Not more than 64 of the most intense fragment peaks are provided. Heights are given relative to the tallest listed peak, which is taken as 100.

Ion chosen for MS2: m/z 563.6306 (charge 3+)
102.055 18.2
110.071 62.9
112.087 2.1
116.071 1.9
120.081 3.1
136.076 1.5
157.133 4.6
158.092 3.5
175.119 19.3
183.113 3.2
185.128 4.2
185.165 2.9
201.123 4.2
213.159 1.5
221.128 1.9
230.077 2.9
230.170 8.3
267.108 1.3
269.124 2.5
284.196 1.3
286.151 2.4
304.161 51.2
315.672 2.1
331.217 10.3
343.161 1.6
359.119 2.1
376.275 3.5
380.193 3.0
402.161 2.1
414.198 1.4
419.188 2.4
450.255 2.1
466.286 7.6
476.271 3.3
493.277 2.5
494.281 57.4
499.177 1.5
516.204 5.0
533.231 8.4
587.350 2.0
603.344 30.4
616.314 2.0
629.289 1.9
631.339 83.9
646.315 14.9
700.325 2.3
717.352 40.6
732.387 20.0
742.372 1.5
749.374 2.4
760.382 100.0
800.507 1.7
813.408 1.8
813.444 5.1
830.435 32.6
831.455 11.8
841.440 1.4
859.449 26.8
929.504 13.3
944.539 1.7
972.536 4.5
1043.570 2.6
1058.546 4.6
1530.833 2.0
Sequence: (tmt)-TYHEVIAINDER
Posterior probability: 99%
PTMs: a TMT 6/10/11-plex tag on the N-terminus
Molecular formula: C71[13C]4H118N19[15N]O24
Calculated monoisotopic mass: 1687.8732 Da
Error: -1.9 ppm
Backbone bonds with an ion: 11 of 11
Taxon: Staphylococcus aureus
Neutral mass: 1687.870 Da
Order taken from the database: none
Assignments:
102.055  immonium E
110.071  immonium H
112.087  immonium R-NH3
136.076  immonium Y
157.133  internal-IA-CO
158.092  y1-NH3
175.119  y1
185.128  internal-IA
185.165  internal-VI-CO
213.159  internal-VI
230.077  internal-ND
230.170  whole tag
267.108  internal-HE
284.196  internal-VIA
286.151  y2-H2O
304.161  y2
331.217  b1
343.161  internal-IND
359.119  internal-NDE
402.161  y3-NH3
414.198  internal-AIND
419.188  y3
466.286  a2
476.271  b2-H2O
494.281  b2
516.204  y4-NH3
533.231  y4
603.344  a3
629.289  y5-NH3
631.339  b3
646.315  y5
700.325  y6-NH3
717.352  y6
732.387  a4
742.372  b4-H2O
749.374  b11-NH3 2+
760.382  b4
813.408  y7-NH3
830.435  y7
831.455  a5
841.440  b5-H2O
859.449  b5
929.504  y8
944.539  a6
972.536  b6
1043.570  b7
1058.546  y9

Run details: Source species: Staphylococcus aureus. Recorded for this sample: tmt mix: ticagrelor doses and temperatures (2D thermal proteome profiling). Protein cleavage by trypsin. Mass spectrometer used: Q Exactive.